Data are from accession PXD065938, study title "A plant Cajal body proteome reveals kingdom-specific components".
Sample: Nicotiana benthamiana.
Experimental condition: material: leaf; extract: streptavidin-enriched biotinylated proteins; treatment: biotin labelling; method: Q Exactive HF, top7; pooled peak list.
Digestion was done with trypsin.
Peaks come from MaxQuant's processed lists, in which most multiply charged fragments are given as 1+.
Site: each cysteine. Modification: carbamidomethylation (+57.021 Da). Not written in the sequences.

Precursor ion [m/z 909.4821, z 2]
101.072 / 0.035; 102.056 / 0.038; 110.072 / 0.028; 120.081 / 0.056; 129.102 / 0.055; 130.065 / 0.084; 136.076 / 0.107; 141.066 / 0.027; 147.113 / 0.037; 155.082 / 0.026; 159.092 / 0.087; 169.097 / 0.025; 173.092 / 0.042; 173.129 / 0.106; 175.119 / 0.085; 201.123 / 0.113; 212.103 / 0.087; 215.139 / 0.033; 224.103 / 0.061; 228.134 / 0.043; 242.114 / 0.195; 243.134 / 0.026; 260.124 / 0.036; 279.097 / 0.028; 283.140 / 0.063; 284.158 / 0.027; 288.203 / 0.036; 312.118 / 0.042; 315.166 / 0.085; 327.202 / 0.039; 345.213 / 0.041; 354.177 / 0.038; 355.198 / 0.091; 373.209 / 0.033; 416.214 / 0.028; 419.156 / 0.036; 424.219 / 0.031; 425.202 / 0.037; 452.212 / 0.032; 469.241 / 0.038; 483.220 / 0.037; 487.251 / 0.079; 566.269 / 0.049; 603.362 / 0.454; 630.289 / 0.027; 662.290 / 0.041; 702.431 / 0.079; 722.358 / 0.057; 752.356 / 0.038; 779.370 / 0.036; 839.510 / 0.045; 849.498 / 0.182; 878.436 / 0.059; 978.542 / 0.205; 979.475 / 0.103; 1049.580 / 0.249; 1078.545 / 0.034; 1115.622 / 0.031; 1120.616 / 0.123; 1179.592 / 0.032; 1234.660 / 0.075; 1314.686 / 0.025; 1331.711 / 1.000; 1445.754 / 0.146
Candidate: ATSLNPNAAEFVPFALR
Confidence in the match: high, 99%
Other candidates: nothing close
Calculated mass: 1816.9472 Da | Matched intensity: 75% | Backbone bonds with an ion: 13 of 16 | Measured neutral mass: 1816.950 Da | Order taken from the database: A1-T2, P13-A15
Peak labels:
1331.711 → y12
603.362 → y5
1049.580 → y9
978.542 → y8
242.114 → b3-H2O
849.498 → y7
1445.754 → y13
1120.616 → y10
201.123 → internal-SL
173.129 → internal-SL-CO
355.198 → b4-H2O
212.103 → internal-NP
175.119 → y1
315.166 → internal-SLN
702.431 → y6
487.251 → b5
1234.660 → y11
283.140 → internal-PNA
120.081 → imm. F
228.134 → internal-LN
173.092 → b2
345.213 → a4
102.056 → imm. E
469.241 → b5-H2O
752.356 → b8-NH3
354.177 → internal-PNAA
483.220 → internal-PNAAE
260.124 → b3
288.203 → y2
373.209 → b4
416.214 → internal-TSLN
630.289 → internal-PNAAEF
155.082 → b2-H2O
1314.686 → y12-NH3